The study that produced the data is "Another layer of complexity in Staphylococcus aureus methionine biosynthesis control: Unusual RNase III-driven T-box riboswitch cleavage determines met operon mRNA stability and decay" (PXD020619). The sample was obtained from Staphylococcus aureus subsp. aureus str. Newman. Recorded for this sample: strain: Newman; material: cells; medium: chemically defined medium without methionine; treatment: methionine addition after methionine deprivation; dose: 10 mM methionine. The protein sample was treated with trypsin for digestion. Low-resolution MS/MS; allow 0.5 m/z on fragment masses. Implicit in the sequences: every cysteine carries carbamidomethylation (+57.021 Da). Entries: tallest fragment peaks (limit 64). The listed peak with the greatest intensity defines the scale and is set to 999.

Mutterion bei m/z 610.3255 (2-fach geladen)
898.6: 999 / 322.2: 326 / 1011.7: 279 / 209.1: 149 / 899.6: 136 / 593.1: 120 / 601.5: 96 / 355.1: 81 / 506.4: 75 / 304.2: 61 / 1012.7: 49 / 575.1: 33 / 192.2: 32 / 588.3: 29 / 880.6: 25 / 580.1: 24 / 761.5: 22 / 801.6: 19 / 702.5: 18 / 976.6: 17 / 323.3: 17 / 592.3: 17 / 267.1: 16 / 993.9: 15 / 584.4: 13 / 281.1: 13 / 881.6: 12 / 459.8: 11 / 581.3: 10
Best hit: AHLPVNENTPK
Confidence in the match: secure, 99%
Elemental formula: C53H86N16O17 | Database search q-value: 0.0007 | Source protein: Threonine synthase (thrC, A0A0H3KG89) | Residues: 13-23 | Residues the ladder does not order: P4-N6, N8-T9, P10-K11
Identified fragments: 588.3 (y5), 898.6 (y8 +PVN), 1011.7 (y9 +L), 506.4 (y9++), 575.1 (y10++ +H), 209.1 (b2 +AH), 322.2 (b3 +L), 761.5 (b7), 976.6 (b9 +NT), 880.6 (y8-H2O), 192.2 (b2-NH3), 304.2 (b3-H2O), 601.5 (p-H2O++), 899.6 (y8 isotope), 1012.7 (y9 isotope)